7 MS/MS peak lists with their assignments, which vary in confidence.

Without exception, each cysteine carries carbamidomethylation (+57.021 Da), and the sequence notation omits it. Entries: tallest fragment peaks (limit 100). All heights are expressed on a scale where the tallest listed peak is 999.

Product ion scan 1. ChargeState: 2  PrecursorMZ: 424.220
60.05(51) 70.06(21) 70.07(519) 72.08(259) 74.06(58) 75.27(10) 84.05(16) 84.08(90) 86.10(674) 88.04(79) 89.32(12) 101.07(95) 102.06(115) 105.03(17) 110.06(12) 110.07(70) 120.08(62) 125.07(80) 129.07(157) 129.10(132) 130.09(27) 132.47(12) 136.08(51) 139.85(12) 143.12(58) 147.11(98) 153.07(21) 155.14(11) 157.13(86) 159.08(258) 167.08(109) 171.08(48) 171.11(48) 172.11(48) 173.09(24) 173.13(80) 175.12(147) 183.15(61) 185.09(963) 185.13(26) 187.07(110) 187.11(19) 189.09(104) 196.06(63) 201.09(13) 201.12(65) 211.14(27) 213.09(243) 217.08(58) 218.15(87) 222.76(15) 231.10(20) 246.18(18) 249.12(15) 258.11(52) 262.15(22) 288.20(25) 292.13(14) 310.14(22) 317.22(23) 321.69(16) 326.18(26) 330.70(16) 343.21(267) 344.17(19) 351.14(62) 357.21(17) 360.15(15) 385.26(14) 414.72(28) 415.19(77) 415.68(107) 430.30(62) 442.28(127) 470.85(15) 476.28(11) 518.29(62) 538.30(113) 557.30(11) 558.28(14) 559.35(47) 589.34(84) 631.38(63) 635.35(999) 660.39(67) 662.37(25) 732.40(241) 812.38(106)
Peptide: DPPLYSR
Assignment confidence: tentative, 55%
Alternative assignments: n/a
Identified fragments: y1 = 175.12, y2 = 262.15, y4 = 538.30, y5 = 635.35, y6 = 732.40, b2 = 213.09, b3 = 310.14, b3-H2O = 292.13, a1 = 88.04, a2 = 185.09, int PL-CO = 183.15, int PL = 211.14, immonium S = 60.05, immonium P = 70.07, immonium L/I = 86.10, immonium Y = 136.08

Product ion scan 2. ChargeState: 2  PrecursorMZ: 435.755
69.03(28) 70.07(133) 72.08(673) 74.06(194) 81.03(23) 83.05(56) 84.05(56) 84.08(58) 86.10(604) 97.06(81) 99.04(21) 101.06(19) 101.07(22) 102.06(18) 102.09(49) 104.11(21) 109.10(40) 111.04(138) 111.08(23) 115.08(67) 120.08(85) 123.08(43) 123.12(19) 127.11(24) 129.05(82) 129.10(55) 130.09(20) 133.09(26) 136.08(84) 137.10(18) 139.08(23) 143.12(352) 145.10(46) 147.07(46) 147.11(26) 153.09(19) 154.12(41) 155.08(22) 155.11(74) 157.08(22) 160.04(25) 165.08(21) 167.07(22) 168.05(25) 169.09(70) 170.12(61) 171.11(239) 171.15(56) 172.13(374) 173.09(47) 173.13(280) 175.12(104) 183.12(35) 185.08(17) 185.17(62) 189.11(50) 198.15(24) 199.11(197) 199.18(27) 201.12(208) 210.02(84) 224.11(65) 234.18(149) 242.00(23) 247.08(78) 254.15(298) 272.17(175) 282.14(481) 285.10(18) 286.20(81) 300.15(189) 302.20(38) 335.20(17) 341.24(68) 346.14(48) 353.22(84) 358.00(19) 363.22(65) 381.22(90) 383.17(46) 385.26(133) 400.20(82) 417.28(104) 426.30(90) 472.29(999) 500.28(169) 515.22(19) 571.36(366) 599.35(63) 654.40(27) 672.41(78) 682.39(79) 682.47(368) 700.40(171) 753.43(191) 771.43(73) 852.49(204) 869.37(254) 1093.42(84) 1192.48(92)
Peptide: unknown

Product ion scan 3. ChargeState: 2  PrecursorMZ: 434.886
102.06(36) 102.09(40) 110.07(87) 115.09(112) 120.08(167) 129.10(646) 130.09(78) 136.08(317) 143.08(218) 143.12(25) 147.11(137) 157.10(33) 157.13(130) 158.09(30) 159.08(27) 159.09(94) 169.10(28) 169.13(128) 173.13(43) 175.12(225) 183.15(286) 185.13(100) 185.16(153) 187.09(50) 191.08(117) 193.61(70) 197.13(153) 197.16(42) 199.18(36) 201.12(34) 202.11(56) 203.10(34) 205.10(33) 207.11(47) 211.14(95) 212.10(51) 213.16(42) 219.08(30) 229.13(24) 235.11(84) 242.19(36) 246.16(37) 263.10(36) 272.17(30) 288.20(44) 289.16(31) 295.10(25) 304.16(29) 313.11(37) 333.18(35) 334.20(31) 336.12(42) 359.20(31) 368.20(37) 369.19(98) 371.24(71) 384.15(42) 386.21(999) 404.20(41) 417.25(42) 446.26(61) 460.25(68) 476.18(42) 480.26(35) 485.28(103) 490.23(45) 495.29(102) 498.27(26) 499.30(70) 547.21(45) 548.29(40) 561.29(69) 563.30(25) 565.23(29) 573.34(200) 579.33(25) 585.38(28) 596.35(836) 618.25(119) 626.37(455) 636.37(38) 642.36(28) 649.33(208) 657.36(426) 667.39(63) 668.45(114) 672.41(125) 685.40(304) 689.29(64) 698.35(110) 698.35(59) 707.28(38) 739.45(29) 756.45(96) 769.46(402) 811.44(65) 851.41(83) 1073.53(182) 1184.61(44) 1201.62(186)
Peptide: not identified

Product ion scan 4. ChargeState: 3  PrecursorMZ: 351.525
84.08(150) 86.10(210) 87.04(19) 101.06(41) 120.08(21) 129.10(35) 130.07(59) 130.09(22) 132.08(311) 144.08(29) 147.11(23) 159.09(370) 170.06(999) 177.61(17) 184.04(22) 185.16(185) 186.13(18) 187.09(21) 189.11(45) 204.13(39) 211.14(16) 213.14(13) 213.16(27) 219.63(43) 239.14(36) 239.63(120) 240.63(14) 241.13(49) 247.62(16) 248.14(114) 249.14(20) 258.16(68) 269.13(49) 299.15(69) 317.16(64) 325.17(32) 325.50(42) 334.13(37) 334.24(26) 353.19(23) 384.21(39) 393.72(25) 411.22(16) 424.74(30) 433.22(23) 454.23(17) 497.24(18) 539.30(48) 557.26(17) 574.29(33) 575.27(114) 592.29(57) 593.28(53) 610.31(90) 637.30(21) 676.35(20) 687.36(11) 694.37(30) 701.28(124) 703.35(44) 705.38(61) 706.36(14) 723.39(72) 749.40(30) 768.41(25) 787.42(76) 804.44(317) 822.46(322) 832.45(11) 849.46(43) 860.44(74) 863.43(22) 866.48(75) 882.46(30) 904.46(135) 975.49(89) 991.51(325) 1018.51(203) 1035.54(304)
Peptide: not identified

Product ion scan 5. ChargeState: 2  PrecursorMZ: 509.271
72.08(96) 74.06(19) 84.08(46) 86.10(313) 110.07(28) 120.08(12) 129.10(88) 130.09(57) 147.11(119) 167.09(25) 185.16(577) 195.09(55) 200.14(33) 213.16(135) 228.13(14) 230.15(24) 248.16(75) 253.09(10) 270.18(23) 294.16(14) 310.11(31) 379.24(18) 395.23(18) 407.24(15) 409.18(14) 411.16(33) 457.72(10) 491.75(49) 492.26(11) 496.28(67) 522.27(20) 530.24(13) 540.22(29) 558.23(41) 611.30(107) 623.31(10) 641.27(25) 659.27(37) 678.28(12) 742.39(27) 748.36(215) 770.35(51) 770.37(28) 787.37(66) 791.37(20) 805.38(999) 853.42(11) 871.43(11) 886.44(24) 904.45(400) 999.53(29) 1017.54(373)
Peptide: unidentified

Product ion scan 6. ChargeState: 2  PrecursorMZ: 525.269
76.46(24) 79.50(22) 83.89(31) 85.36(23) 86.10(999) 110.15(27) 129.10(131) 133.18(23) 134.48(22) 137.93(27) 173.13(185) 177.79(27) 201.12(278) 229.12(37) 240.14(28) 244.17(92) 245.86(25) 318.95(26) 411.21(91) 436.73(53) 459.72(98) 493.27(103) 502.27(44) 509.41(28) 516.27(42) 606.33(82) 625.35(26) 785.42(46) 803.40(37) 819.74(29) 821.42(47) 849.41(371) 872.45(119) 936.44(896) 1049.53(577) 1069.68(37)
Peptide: no reliable match

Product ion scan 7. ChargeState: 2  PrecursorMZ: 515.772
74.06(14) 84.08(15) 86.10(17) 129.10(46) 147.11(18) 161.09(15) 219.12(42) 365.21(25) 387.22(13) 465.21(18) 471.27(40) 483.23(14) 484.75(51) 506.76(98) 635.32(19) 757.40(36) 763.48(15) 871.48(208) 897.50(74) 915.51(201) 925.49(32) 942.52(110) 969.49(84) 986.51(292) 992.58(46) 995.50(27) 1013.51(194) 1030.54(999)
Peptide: no reliable match

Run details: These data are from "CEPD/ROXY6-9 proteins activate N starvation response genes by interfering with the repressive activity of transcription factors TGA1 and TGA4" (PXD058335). Derived from Arabidopsis thaliana. Peptides were generated by digestion with trypsin. MS used: Q Exactive HF. Charge deconvolution was applied to those fragments whose charge was readable.